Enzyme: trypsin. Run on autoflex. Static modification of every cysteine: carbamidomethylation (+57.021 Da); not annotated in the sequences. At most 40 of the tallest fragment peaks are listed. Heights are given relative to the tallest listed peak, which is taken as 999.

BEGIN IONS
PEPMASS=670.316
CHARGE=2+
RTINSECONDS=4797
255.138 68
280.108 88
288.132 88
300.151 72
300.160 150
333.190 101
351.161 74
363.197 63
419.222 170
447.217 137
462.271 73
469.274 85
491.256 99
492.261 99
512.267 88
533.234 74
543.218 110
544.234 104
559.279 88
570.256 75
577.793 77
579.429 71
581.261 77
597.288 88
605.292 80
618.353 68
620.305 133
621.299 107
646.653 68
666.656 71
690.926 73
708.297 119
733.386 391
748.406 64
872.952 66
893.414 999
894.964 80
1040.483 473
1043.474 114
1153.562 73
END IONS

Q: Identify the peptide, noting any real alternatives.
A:
* N[Deamidated]ALFCLESAWK (probable)

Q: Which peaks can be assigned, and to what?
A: 333.190 y2; 491.256 y4; 620.305 y5; 733.386 y6; 893.414 y7; 1040.483 y8; 1153.562 y9; 300.160 b3; 447.217 b4

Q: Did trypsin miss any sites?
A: Missed sites: 0.

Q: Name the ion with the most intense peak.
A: The signal at m/z 893.414 is annotated y7: the last 7 residues (CLESAWK), charge 1+.

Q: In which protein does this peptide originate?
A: Alpha-2-macroglobulin (A2M, P01023), residues 1123 to 1133.

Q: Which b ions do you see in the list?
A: b3 and b4.